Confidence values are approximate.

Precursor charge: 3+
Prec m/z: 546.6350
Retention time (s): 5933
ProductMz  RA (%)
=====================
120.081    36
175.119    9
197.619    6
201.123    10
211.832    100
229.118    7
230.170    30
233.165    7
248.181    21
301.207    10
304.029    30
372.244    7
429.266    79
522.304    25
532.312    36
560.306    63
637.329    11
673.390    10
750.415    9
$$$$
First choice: [+229.1629]-AAGMLSQLDLFSR
Confidence in the match: very strong
Modifications: a TMT 6/10/11-plex tag on the N-terminus | Calculated mass: 1636.8810 Da | Mass error: +1.3 ppm | Intensity explained: 67% | Backbone bonds with an ion: 9 of 12 | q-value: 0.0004 | Protein's organism: Mus musculus | Observed mass: 1636.883 Da | Residues whose order the peaks leave open: S6-Q7, L10-S12
Annotated peaks: 175.119 y1; 522.304 y4; 637.329 y5; 750.415 y6; 301.207 b1; 372.244 b2; 429.266 b3; 560.306 b4; 673.390 b5; 532.312 a4; 201.123 int. LS; 229.118 int. LD; 120.081 F immonium; 230.170 tag ion

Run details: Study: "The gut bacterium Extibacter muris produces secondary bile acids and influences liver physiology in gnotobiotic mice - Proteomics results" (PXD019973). In terms of species, the sample is from Mus musculus. Experimental condition: material: liver. Proteolysis: trypsin. Analysis was carried out on Q Exactive HF.